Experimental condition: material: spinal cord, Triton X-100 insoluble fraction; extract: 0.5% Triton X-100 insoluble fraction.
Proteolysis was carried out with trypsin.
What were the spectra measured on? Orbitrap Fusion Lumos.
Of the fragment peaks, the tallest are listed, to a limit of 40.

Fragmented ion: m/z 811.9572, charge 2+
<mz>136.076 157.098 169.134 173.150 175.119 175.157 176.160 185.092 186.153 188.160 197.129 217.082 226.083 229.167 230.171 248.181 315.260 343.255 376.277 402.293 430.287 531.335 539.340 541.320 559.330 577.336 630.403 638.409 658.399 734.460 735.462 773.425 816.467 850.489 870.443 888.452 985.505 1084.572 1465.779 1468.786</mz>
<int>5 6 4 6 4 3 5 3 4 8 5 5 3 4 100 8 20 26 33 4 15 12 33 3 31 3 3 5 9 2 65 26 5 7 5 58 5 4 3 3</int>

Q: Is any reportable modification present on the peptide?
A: Yes, the peptide carries a TMT 6/10/11-plex tag on the N-terminus and a TMT 6/10/11-plex tag on K10.

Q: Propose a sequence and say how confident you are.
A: [+229.1629]-LSEVDDPVYK[+229.1629]
Confidence: near certain, 99%

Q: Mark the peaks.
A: 376.277 = y1 +K[+229.1629]; 539.340 = y2 +Y; 638.409 = y3 +V; 735.462 = y4 +P; 850.489 = y5 +D; 343.255 = b1 +[+229.1629]-L; 430.287 = b2 +S; 559.330 = b3 +E; 658.399 = b4 +V; 773.425 = b5 +D; 888.452 = b6 +D; 985.505 = b7 +P; 1084.572 = b8 +V; 541.320 = b3-H2O; 870.443 = b6-H2O; 315.260 = a1; 402.293 = a2; 531.335 = a3; 630.403 = a4; 169.134 = internal PV-CO; 197.129 = internal PV; 217.082 = internal SE; 136.076 = immonium Y; 230.171 = intact tag

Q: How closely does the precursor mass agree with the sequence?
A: Since the calculated m/z is 811.9557, the error works out to +1.8 ppm.